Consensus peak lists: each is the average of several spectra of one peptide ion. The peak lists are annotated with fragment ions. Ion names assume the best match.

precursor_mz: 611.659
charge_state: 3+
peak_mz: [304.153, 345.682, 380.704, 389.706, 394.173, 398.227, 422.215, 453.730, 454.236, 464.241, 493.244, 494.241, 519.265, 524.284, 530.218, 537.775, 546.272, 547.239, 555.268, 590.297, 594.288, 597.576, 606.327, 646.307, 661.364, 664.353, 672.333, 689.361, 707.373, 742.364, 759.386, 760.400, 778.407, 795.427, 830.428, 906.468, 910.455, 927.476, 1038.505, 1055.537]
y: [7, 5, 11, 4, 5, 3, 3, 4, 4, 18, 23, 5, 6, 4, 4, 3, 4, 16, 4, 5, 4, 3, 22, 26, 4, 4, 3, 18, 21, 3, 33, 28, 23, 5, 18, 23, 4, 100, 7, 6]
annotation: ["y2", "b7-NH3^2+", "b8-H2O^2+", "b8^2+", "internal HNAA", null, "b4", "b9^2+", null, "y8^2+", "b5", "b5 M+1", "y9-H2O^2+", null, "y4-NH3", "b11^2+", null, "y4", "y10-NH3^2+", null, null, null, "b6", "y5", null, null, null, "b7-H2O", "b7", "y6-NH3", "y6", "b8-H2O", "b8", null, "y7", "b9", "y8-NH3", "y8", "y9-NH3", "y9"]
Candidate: VHNAALTAQPALVQN[Deamidated]ER
Confidence: fairly high, 85%
Lower-ranked matches: VHNAALTAQPALVQ[Deamidated]NER (very low, 15%)
Same sequence; the site is what is uncertain.
Modifications: deamidation on N15 | Explained intensity: 91% | Bonds covered: 11 of 16 | Order not shown by the fragments: V1-A4, Q14-N15, E16-R17

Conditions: The specimen is from Zea mays. Ions fragmented via CID.